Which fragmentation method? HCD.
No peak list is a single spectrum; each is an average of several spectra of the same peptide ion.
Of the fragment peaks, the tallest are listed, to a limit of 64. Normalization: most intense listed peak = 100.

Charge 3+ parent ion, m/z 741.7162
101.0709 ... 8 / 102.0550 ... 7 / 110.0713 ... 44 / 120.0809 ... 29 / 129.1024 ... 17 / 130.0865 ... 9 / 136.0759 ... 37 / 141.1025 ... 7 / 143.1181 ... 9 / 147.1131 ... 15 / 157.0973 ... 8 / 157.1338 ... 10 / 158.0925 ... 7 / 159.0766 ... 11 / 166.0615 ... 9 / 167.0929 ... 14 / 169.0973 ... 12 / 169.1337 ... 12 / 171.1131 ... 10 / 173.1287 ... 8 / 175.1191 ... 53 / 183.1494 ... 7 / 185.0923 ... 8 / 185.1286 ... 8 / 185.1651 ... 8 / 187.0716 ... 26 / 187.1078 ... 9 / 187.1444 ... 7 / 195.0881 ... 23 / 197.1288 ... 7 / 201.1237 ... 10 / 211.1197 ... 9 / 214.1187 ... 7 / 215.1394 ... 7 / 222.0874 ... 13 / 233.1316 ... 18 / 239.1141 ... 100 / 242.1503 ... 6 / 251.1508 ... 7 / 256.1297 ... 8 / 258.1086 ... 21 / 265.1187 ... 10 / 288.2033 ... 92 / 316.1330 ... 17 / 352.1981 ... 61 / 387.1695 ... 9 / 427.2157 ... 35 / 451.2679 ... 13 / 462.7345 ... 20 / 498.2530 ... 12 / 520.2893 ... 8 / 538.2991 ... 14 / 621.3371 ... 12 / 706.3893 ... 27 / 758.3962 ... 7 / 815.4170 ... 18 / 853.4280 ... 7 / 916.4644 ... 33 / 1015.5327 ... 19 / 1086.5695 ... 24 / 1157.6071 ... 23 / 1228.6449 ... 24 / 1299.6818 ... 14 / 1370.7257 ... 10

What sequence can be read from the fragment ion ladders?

Neutral mass 2222.127 Da (precursor m/z 741.7162, 3+).

y ions: C-terminus first, starting mass water plus a proton (19.018):
y1 175.1191: +156.1013 = R
y2 288.2033: +113.0842 = L/I
y 621.3371: +333.1338 = a gap, perhaps F + W, or M(+15.99) + W
y 758.3962: +137.0591 = H
y 815.4170: +57.0208 = G
y 916.4644: +101.0474 = T
y 1015.5327: +99.0683 = V
y 1086.5695: +71.0368 = A
y 1157.6071: +71.0376 = A
y 1228.6449: +71.0378 = A
y 1299.6818: +71.0369 = A
y 1370.7257: +71.0439 = A
Spacing between the final y ion and MH+: 852.41 = a stretch that the mass alone does not identify

b ladder, starting at 1.007 for a proton, read from the N-terminus:
b2 239.1141: +238.1068 = a gap, perhaps H + T
b3 352.1981: +113.0840 = L/I
b4 451.2679: +99.0698 = V
b5 538.2991: +87.0312 = S
b7 706.3893: +168.0902 = a gap, perhaps A + P
b8 853.4280: +147.0387 = M(+15.99)

The steps fix (238.1068 Da)LVS(168.0902 Da)M(+15.99)AAAAAVTGH(333.1338 Da)LR, where a mass stands for residues that they leave open. L = Leu or Ile.

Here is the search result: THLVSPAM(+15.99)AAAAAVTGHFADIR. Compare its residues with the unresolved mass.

TH weighs 238.107, for the gap of 238.1068.
PA weighs 168.090, for the gap of 168.0902.
FAD weighs 333.132, for the gap of 333.1338.
Total: 2222.127 Da calculated, 2222.127 Da from the precursor.

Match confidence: firm, 99%
Fragment ions: 110.07 is Imm-H, 120.08 is Imm-F, 141.10 is int PA-CO, 143.12 is int AV-CO, 157.10 is int SP-CO, 158.09 is y(1)-NH3, 159.08 is int TG, 167.09 is int GH-CO, 169.10 is int PA, 171.11 is int AV, 173.13 is int VT-CO, 175.12 is y(1), 185.09 is int SP, 187.07 is int AD, 187.11 is int VS, 195.09 is int GH, 201.12 is int VT, 211.12 is a(2), 214.12 is int AAA, 239.11 is b(2), 242.15 is int AAV, 251.15 is int HL, 256.13 is int SPA, 288.20 is y(2), 316.13 is int PAM(+15.99), 352.20 is b(3), 387.17 is int PAM(+15.99)A, 427.22 is b(8) 2+, 451.27 is b(4), 462.73 is b(9) 2+, 498.25 is b(10) 2+, 520.29 is b(5)-H2O, 538.30 is b(5), 621.34 is y(5), 706.39 is b(7), 758.40 is y(6), 815.42 is y(7), 853.43 is b(8), 916.46 is y(8), 1015.53 is y(9), 1086.57 is y(10), 1157.61 is y(11), 1228.64 is y(12), 1299.68 is y(13), 1370.73 is y(14)